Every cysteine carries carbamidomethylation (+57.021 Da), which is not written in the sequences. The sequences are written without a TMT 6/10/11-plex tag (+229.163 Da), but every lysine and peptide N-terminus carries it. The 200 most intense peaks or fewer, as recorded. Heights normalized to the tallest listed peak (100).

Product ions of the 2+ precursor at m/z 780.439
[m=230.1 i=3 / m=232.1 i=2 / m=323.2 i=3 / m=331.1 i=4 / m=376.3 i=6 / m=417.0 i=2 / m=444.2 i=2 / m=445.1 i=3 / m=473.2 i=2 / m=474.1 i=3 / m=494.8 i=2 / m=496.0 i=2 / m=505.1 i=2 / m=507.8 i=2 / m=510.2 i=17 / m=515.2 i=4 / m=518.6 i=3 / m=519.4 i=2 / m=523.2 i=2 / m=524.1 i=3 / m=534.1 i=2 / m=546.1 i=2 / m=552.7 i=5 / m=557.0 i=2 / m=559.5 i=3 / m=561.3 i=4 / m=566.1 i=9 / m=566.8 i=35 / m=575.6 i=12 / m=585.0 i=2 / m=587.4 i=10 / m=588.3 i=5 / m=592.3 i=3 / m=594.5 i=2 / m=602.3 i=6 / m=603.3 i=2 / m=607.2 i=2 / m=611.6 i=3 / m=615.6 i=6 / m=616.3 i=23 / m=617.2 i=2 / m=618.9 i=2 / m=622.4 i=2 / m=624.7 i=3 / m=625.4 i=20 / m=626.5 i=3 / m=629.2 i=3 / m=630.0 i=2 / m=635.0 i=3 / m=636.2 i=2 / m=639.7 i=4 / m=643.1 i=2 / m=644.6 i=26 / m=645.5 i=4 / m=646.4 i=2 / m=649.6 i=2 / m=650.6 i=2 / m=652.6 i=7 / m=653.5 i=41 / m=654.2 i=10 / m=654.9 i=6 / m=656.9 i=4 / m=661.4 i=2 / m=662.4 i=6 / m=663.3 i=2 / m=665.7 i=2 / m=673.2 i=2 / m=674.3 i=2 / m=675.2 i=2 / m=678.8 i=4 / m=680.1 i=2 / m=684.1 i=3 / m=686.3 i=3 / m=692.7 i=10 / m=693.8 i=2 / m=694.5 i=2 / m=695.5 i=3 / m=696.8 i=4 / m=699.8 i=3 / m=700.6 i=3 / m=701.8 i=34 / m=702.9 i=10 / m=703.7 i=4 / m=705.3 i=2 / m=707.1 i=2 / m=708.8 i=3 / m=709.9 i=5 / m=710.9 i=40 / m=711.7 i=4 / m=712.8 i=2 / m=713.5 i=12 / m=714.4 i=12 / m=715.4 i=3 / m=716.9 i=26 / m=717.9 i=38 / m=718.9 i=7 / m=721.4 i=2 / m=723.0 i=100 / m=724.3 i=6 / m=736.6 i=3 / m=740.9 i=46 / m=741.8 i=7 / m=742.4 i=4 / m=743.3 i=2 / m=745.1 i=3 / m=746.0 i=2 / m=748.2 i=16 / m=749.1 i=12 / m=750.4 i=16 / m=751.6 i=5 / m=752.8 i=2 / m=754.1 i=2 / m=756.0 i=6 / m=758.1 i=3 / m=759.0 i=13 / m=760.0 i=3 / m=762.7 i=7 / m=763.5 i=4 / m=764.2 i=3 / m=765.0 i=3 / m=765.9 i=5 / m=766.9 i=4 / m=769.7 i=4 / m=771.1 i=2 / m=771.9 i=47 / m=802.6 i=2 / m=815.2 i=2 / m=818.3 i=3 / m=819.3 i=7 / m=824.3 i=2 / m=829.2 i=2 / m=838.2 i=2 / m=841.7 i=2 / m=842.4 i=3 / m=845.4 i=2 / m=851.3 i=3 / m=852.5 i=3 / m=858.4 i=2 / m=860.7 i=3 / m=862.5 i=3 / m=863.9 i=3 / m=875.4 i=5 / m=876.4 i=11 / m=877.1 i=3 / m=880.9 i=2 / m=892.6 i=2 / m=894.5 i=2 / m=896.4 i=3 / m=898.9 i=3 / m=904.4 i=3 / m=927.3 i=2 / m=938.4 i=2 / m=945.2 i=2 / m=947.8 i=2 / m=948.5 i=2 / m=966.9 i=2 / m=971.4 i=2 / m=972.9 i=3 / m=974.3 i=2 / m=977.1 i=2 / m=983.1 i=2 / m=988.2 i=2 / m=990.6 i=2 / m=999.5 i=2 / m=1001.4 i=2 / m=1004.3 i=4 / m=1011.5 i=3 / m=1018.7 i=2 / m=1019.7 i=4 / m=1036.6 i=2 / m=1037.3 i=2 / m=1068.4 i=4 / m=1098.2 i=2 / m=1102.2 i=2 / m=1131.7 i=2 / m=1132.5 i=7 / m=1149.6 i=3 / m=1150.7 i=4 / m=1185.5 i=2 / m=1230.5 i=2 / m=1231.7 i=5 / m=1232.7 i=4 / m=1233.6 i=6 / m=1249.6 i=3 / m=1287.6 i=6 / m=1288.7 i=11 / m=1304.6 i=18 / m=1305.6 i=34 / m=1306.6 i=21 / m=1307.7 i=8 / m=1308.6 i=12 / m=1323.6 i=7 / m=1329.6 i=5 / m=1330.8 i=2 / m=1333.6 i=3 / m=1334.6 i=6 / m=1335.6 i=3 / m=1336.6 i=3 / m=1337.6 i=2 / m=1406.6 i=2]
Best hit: no confident match

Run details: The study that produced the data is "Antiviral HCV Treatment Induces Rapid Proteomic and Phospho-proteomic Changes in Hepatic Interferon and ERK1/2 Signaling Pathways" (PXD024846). Organism of origin: Homo sapiens. Acquisition instrument: Orbitrap Fusion. The fragment scans are low resolution (about ±0.5 m/z).